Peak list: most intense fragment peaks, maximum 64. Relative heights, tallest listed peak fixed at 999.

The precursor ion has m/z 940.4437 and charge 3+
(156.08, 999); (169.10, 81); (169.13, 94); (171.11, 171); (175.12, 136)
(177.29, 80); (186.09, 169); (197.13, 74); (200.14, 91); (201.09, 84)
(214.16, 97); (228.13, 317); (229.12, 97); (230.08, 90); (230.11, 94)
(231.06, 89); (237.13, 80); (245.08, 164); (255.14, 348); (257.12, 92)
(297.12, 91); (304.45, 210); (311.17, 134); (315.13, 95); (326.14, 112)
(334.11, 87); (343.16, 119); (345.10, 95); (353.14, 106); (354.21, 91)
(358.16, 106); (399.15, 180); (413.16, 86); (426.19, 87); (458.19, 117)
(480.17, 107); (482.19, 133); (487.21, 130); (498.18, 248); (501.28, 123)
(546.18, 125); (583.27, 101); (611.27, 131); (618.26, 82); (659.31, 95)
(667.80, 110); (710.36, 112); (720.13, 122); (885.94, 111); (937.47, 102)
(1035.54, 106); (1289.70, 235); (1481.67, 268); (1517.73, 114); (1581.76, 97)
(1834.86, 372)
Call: GIDDNLDEIPDGEM(+15.99)PQVDHLVFVVH
Estimated confidence: highly likely, 90%
Molecular formula: C123H187N31O43S
Mass error: -1.0 ppm
Cleavages seen: 7 of 24
Specificity: one end was not made by the enzyme
Order taken from the database: G1-I2, D3-I9, P10-M14, P15-V21
Peak identities: 156.08: y1 | 171.11: b2 | 237.13: y2-H2O | 255.14: y2 | 334.11: int(GEM(+15.99)) | 343.16: int(DNL) | 345.10: int(DDN) | 354.21: y3 | 358.16: int(LDE) | 399.15: int(PDGE) | 458.19: int(IDDN) | 498.18: b5-NH3 | 501.28: y4 | 546.18: int(PDGEM(+15.99)) | 611.27: b6-NH3 | 710.36: y12-NH3 2+ | 1289.70: y11 | 1834.86: y16

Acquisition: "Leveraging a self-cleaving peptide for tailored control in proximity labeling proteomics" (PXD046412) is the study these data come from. This sample is of Homo sapiens origin. The sample was digested using trypsin. MS/MS acquired on Q Exactive HF. The software merged each recognised isotope cluster into one peak at charge 1.